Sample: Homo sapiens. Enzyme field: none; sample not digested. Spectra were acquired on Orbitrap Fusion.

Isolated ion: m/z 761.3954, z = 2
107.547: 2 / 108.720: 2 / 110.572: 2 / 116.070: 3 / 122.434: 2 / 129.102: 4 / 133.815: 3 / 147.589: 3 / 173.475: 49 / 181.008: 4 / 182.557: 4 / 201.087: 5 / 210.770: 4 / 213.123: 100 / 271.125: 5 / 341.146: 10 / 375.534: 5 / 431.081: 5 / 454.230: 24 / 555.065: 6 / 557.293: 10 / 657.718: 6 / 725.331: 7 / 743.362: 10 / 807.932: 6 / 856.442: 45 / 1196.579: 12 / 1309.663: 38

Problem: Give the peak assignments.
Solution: 116.070 y1 | 213.123 y2 | 201.087 b2 | 557.293 b5 | 743.362 b7 | 856.442 b8 | 1196.579 b11 | 1309.663 b12 | 341.146 internal-PEN | 454.230 internal-IPEN

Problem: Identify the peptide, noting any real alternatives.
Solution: AEVEKDAIPENLPP
Reliability: very high, 99%
Could also be: none close

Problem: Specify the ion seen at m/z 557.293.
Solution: The peak at m/z 557.293 is the ion b5, which here means the first 5 residues (AEVEK), charge 1+.